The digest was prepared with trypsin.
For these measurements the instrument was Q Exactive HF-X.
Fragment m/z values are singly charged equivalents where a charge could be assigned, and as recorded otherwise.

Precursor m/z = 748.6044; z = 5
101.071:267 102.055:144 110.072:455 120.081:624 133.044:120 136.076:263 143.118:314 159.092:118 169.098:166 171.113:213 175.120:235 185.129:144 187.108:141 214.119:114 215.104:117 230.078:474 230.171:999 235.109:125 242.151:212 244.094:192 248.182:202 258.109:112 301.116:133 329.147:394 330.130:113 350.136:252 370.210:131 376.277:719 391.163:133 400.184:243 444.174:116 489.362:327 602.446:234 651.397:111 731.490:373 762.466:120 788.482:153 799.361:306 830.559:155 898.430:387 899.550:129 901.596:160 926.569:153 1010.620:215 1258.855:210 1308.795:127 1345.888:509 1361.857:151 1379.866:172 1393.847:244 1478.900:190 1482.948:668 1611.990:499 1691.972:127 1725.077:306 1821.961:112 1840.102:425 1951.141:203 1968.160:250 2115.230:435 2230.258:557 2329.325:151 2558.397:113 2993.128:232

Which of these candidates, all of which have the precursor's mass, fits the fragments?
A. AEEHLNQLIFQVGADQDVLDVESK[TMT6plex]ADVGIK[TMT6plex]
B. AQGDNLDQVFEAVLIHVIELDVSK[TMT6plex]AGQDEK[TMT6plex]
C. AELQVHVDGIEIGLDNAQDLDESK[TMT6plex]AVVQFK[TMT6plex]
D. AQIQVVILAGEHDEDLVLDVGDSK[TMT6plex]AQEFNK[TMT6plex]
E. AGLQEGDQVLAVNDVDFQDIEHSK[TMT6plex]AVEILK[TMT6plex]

(E)
Matched b and y ions by option: 3 for A, 1 for B, 2 for C, 1 for D and 21 for E.

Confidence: high
Peak annotations: 101.071 (a2); 102.055 (imm E); 110.072 (imm H); 120.081 (imm F); 143.118 (internal-GL-CO); 171.113 (internal-GL); 185.129 (internal-LA); 187.108 (internal-DV-CO); 214.119 (internal-VN); 215.104 (internal-DV); 230.078 (internal-ND); 230.171 (cleaved tag); 242.151 (b3); 244.094 (internal-DQ); 258.109 (internal-QE); 301.116 (internal-GDQ); 329.147 (internal-VND); 330.130 (internal-DVD); 370.210 (b4); 376.277 (y1); 391.163 (internal-DFQ); 400.184 (internal-GDQV); 444.174 (internal-NDVD); 489.362 (y2); 602.446 (y3); 731.490 (y4); 799.361 (b8); 830.559 (y5); 898.430 (b9); 901.596 (y6); 1258.855 (y7); 1345.888 (y8); 1482.948 (y9); 1611.990 (y10); 1725.077 (y11); 1840.102 (y12); 1951.141 (y13-NH3); 1968.160 (y13); 2115.230 (y14); 2230.258 (y15); 2329.325 (y16); 2558.397 (y18)